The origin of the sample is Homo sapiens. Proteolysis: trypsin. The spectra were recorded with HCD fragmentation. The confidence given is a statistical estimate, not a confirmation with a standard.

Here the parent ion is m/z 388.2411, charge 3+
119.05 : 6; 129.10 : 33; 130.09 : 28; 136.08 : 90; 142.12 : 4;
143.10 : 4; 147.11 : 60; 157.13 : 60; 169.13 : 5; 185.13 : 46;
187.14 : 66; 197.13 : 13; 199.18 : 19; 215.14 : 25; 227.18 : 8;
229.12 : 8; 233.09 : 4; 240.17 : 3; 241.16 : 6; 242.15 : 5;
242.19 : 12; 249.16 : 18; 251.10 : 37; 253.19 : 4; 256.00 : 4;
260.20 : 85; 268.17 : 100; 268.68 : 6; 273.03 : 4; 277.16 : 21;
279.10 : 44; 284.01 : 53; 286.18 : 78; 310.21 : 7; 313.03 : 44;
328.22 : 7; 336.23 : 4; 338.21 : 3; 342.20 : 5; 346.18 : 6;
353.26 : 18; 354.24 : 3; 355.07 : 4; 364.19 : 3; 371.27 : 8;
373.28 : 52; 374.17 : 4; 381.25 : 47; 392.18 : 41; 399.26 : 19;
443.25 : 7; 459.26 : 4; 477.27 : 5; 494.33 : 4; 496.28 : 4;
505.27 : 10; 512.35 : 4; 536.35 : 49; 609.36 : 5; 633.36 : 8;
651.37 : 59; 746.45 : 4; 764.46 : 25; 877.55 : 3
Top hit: ALTLLDYLIK, probability 50%; or ALTLLDYLLK, probability 50%
Mass alone cannot separate the I and L versions.
Ion assignments (first sequence): 129.10: y1-H2O | 130.09: y1-NH3 | 136.08: Y immonium | 147.11: y1 | 157.13: a2 | 185.13: b2 | 187.14: y3 2+ | 197.13: int(LT-H2O) | 199.18: int(LL-CO) | 215.14: int(LT) | 227.18: int(LL) | 229.12: int(LD) | 242.19: y2-H2O | 249.16: int(YL-CO) | 251.10: int(DY-CO) | 260.20: y2 | 268.17: b3-H2O | 268.68: y4 2+ | 277.16: int(YL) | 279.10: int(DY) | 286.18: b3 | 310.21: int(LTL-H2O) | 328.22: int(LTL) | 342.20: int(LLD) | 371.27: a4 | 373.28: y3 | 381.25: b4-H2O | 392.18: int(LDY) | 399.26: b4 | 443.25: int(TLLD) | 494.33: b5-H2O | 505.27: int(LLDY) | 512.35: b5 | 536.35: y4 | 609.36: b6-H2O | 633.36: y5-H2O | 651.37: y5 | 746.45: y6-H2O | 764.46: y6 | 877.55: y7